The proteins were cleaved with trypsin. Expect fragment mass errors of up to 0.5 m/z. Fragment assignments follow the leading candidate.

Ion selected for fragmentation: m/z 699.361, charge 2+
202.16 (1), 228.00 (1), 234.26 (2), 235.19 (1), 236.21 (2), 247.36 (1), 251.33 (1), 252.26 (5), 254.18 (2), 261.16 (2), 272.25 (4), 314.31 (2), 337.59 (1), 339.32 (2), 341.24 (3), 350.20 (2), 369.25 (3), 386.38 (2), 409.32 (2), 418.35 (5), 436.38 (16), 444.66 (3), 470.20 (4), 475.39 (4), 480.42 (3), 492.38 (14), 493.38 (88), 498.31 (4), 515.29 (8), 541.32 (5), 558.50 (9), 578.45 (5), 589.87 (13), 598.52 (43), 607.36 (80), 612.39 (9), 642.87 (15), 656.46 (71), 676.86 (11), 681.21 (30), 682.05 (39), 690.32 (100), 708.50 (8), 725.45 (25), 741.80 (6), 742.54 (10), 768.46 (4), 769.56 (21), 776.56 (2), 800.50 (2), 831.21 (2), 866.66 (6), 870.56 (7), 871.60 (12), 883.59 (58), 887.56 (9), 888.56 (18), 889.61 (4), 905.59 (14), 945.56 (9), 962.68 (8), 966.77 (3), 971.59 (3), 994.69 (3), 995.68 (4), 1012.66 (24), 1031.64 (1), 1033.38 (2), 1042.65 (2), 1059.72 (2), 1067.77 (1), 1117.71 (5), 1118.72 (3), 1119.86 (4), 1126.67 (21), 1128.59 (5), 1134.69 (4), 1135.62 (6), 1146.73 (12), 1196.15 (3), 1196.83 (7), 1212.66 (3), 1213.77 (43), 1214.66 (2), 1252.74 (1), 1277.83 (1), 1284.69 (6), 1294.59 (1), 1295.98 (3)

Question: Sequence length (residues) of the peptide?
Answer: Residue count: 13.

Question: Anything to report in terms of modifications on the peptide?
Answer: Yes, the peptide bears a heavy SILAC label on K13.

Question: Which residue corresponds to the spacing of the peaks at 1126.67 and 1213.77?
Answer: Observed difference: 87.10. Matching residue: serine (S). Residue mass: 87.03.

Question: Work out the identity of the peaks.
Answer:
ion	m/z
y2 +PK(+8.01)	252.26
y3 +S	339.32
y4 +P	436.38
y5 +G	493.38
y6 +Y	656.46
y7 +L	769.56
y8 +N	883.59
y9 +E	1012.66
y10 +N	1126.67
y11 +S	1213.77
y11 2+	607.36
y12 +A	1284.69
y12 2+	642.87
b3 +LAS	272.25
b5 +NE	515.29
b7 +NL	742.54
b8 +Y	905.59
b9 +G	962.68
b10 +P	1059.72
b11 +S	1146.73
y4-H2O	418.35
y5-H2O	475.39
y8-NH3	866.66
y9-H2O	994.69
y9-NH3	995.68
y11-H2O 2+	598.52
b3-H2O	254.18
b4-NH3	369.25
b5-NH3	498.31
b6-NH3	612.39
b7-NH3	725.45
b8-H2O	887.56
b8-NH3	888.56
b9-NH3	945.56
b11-H2O	1128.59
precursor-H2O 2+	690.32
b8-NH3 M+1	889.61
y11 M+1	1214.66

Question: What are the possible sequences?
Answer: LASNENLYGPSPK(+8.01)
Assignment confidence: 99%

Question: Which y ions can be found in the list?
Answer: y2, y3, y4, y5, y6, y7, y8, y9, y10, y11 and y12.

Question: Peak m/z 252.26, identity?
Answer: m/z 252.26 corresponds to y2, i.e. the last 2 residues (PK), charge 1+.

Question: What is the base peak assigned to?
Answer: The identity of the m/z 690.32 peak is precursor-H2O 2+: the whole peptide after loss of water.